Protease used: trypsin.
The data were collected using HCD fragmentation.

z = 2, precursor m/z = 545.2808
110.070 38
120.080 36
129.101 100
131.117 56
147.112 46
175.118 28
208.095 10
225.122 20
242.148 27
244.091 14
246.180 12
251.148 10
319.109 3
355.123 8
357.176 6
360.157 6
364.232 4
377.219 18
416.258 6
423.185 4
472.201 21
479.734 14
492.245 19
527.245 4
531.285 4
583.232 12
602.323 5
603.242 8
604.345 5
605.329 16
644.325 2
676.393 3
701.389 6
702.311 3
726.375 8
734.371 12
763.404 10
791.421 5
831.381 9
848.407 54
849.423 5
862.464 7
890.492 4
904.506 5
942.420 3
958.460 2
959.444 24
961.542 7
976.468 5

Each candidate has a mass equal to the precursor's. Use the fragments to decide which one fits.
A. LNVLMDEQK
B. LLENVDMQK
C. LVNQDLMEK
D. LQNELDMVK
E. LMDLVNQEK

D, sequence LQNELDMVK. b and y ion matches: 2 for A, 2 for B, 2 for C, 9 for D and 3 for E.

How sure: 99%
Matched peaks:
y1-H2O: 129.101
y7: 848.407
y1: 147.112
b2: 242.148
y8-NH3: 959.444
NELD internal: 472.201
b2-NH3: 225.122
y4: 492.245
y3: 377.219
y5: 605.329
y8-H2O^2: 479.734
y2: 246.180
y6: 734.371
y7-NH3: 831.381
LDM internal: 360.157
NEL internal: 357.176
y8: 976.468
y8-H2O: 958.460